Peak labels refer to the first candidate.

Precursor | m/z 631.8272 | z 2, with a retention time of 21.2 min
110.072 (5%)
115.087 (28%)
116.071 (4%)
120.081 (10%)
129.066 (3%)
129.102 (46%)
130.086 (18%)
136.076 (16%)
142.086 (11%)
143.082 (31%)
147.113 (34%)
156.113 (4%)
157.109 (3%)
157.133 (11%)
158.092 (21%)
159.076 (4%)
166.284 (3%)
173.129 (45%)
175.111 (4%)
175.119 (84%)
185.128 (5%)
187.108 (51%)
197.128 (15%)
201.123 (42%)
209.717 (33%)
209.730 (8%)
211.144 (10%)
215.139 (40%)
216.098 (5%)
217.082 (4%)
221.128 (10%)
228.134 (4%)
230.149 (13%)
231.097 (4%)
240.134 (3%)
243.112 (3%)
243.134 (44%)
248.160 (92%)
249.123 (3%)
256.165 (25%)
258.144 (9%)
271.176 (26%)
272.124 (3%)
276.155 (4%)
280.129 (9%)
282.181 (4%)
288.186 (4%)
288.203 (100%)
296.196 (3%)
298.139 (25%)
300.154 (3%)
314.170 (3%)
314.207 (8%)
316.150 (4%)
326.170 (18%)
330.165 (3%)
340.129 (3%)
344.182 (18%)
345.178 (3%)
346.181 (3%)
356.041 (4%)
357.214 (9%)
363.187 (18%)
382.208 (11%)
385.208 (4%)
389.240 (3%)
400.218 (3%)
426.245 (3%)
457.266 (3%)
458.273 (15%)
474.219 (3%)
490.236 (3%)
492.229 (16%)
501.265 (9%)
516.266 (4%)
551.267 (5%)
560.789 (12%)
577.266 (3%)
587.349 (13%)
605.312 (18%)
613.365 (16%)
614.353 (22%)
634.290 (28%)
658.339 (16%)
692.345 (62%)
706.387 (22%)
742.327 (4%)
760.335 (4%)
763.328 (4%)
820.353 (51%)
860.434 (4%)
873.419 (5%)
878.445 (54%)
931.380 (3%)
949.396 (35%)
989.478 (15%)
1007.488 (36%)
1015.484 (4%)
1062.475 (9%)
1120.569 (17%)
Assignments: 115.087 -> a2, 129.102 -> y1-H2O, 130.086 -> y1-NH3, 143.082 -> b2, 147.113 -> y1, 230.149 -> y2-H2O, 248.160 -> y2, 256.165 -> b3, 314.170 -> internal ALE, 330.165 -> internal SLE, 345.178 -> y3-H2O, 357.214 -> a4, 363.187 -> y3, 385.208 -> b4, 474.219 -> y4-H2O, 492.229 -> y4, 516.266 -> internal LEK[+58.0055]S, 560.789 -> y9^2+, 605.312 -> y5, 658.339 -> b6, 692.345 -> y6, 860.434 -> y7-H2O, 878.445 -> y7, 989.478 -> y8-H2O, 1007.488 -> y8, 1015.484 -> b9, 1120.569 -> y9
Candidates: {"AALEK[+58.0055]SLEDTK": "75%"}

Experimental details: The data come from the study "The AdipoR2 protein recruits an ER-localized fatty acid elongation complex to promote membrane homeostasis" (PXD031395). Organisms in this study: Caenorhabditis elegans and Homo sapiens. The sample: strain: HEK293; material: cells; genotype: HA::AdipoR2 stable expression; extract: anti-HA immunoprecipitate; method: Q Exactive HF, HCD. Proteins were digested with trypsin. Fragmentation method: HCD.